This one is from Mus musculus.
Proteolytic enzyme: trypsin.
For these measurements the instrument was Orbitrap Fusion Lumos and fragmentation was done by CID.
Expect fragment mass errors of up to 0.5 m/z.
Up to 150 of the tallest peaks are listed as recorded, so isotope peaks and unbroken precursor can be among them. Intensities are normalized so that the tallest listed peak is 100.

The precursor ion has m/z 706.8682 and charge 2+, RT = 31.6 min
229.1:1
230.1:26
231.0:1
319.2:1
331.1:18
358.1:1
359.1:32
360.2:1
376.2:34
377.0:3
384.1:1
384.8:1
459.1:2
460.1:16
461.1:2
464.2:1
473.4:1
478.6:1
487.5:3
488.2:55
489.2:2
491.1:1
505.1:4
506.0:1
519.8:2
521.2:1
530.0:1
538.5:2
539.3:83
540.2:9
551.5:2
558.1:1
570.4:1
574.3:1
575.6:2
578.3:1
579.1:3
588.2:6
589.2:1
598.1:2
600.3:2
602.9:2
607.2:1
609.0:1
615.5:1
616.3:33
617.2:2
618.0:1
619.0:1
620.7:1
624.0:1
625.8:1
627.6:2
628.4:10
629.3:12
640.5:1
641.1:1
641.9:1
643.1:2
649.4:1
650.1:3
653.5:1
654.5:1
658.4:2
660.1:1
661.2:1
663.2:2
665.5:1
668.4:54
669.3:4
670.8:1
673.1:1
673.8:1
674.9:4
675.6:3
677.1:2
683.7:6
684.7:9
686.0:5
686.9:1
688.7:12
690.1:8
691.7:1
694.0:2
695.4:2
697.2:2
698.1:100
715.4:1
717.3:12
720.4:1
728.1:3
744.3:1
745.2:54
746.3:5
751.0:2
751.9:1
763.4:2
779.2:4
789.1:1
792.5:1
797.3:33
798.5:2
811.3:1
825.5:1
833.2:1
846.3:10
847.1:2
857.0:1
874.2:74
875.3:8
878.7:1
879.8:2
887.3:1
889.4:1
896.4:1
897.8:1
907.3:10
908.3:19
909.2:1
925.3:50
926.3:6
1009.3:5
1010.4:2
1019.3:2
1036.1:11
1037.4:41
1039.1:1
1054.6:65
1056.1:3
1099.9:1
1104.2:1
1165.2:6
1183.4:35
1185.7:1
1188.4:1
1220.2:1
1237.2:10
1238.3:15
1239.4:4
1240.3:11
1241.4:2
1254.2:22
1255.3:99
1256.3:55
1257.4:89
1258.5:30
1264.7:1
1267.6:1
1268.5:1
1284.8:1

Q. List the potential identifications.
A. (tmt)-EEQEEYK(tmt)
Posterior probability: 99%

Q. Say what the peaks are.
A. 331.1 -> a1, 359.1 -> b1, 360.2 -> b1 isotope, 376.2 -> y1, 377.0 -> y1 isotope, 460.1 -> a2, 488.2 -> b2, 489.2 -> b2 isotope, 539.3 -> y2, 540.2 -> y2 isotope, 588.2 -> a3, 616.3 -> b3, 617.2 -> b3 isotope, 668.4 -> y3, 669.3 -> y3 isotope, 698.1 -> precursor-H2O^2+, 717.3 -> a4, 728.1 -> b4-NH3, 745.2 -> b4, 746.3 -> b4 isotope, 797.3 -> y4, 846.3 -> a5, 874.2 -> b5, 875.3 -> b5 isotope, 907.3 -> y5-H2O, 908.3 -> y5-NH3, 909.2 -> y5-NH3 isotope, 925.3 -> y5, 926.3 -> y5 isotope, 1009.3 -> a6, 1037.4 -> b6, 1054.6 -> y6